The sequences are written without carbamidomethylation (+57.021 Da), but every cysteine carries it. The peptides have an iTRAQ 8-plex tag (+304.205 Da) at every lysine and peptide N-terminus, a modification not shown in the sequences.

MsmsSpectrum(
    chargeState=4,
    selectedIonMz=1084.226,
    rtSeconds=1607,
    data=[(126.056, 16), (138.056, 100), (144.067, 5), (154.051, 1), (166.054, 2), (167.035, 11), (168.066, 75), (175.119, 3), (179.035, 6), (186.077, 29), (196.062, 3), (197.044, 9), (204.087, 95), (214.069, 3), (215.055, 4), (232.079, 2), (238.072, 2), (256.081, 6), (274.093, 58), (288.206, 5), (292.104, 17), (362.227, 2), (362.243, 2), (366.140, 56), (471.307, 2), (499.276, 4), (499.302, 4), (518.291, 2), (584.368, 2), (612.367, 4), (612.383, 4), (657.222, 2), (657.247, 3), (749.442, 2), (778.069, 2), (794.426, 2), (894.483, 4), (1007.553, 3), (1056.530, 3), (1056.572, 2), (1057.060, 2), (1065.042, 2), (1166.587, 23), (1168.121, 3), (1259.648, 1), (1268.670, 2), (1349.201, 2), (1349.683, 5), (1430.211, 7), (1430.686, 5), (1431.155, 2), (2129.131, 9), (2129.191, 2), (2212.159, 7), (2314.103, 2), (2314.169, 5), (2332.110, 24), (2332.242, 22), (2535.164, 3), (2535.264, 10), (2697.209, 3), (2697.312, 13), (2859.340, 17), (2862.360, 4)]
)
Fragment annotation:
  138.06 HexNAc fragment oxonium
  144.07 HexNAc fragment oxonium
  168.07 HexNAc-2H2O oxonium
  175.12 y_1
  186.08 HexNAc-H2O oxonium
  204.09 HexNAc oxonium
  274.09 NeuAc-H2O oxonium
  288.21 y_2
  292.10 NeuAc oxonium
  362.23 b_1
  366.14 HexHexNAc oxonium
  471.31 a_2
  499.30 b_2
  518.29 y_4
  612.38 b_3
  657.25 HexHexNAcNeuAc oxonium
  749.44 b_4
  778.07 Y1 3+
  894.48 y_7
  1007.55 y_8
  1166.59 Y1 2+
  1430.21 Y4 2+
  2129.13 Y0
  2332.24 Y1
  2535.26 Y2
  2697.31 Y3
  2859.34 Y4
Leading candidate: GHLHMQN(+2204.77)ITFQTEIR [highly likely]
Mods: an N-glycan of composition HexNAc4Hex5NeuAc2 on N7
Molecular formula: C170[13C]7H285N34[15N]O87S
Calculated monoisotopic mass: 4332.8879 Da
Species: Felis catus
Observed mass: 4332.875 Da
Order taken from the database: M5-N7, T9-Q11, T12-E13

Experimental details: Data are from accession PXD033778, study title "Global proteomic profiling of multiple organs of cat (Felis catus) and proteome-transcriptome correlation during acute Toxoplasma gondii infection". Sample: Felis catus. Experimental condition: time: 7 days post-infection. The sample was digested using trypsin. Instrument: TripleTOF 5600.